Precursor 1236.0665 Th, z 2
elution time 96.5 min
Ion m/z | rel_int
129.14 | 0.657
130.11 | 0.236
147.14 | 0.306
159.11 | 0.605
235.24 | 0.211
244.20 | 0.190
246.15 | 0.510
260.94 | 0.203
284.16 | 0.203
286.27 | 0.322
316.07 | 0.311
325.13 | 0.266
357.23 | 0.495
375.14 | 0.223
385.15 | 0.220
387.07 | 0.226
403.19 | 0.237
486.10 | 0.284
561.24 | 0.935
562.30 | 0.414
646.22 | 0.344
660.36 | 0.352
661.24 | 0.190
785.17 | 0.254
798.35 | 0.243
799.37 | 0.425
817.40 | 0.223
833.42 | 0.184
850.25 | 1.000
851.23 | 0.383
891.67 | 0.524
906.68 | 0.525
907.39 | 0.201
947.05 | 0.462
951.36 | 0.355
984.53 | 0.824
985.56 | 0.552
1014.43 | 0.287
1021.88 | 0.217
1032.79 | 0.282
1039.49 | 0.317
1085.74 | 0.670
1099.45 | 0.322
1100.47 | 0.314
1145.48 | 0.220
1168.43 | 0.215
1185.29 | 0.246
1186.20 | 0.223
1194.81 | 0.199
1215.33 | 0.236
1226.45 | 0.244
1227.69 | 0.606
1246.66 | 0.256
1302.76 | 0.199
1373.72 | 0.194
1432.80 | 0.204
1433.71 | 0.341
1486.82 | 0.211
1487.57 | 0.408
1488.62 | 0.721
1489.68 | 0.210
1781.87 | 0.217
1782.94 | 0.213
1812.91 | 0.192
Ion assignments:
147.14,y1 +K
246.15,y2 +V
375.14,y3 +E
660.36,y5 +VW
984.53,y8 +PVQ
1099.45,y9 +D
1246.66,y10 +F
1432.80,y11 +W
1781.87,y14 +PDH
891.67,y14 2+
1085.74,y18 2+
1039.49,b9
1487.57,b12 +WFD
129.14,y1-H2O
357.23,y3-H2O
284.16,b2-H2O
561.24,y4 or b5
661.24,y5 13C
985.56,y8 13C
1782.94,y14 13C
Sequence: WDSATEPDHWFDPVQVWEVK (confidence 99%)
Modifications: none | Calculated mass: 2470.1230 Da | Intensity explained: 38% | Backbone bonds with an ion: 10 of 19 | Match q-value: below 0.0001

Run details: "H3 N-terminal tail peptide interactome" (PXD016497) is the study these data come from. Organism(s): Xenopus laevis. Sample details: material: egg extract; extract: biotinylated H3.3 N-terminal tail peptide pull-down, streptavidin beads. Enzyme used for proteolysis: trypsin. Instrument: Orbitrap Fusion (fragmentation by HCD). The fragment scans are low resolution (about ±0.5 m/z).